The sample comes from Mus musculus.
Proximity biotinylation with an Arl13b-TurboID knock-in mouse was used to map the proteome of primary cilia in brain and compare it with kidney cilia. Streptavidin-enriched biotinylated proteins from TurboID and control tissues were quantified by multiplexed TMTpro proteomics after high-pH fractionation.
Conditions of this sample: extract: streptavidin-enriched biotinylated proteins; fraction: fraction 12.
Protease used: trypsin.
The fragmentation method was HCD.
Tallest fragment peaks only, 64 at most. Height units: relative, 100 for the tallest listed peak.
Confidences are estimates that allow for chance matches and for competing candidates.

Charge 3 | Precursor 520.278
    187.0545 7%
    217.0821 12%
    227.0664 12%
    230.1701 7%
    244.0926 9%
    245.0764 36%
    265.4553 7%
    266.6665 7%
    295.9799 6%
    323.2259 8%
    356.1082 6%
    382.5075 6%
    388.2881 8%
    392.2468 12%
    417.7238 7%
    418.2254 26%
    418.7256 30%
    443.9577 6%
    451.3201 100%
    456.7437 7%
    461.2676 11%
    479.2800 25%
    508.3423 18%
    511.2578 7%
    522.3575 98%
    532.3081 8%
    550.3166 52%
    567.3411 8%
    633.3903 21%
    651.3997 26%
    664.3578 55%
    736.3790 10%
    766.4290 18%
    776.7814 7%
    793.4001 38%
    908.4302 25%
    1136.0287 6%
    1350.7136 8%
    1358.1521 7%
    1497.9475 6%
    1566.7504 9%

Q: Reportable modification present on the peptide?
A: Yes, it is modified: a TMTpro tag on the N-terminus and a TMTpro tag on K9.

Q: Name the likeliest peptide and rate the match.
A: [TMTpro]-SSANEDEAK[TMTpro]
Reliability: 99%

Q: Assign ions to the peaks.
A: 451.32 y1; 522.36 y2; 664.36 b4; 550.32 b3; 793.40 b5; 245.08 int(ED); 651.40 y3; 479.28 b2; 908.43 b6; 633.39 y3-H2O; 766.43 y4; 392.25 b1; 217.08 int(ED-CO); 227.07 int(ED-H2O); 461.27 b2-H2O; 244.09 int(NE); 532.31 b3-H2O

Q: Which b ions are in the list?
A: b1, b2, b3, b4, b5 and b6.

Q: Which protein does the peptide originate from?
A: Synapsin-2 (Syn2, Q64332), residues 561 to 569.

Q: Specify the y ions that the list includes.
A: y1, y2, y3 and y4.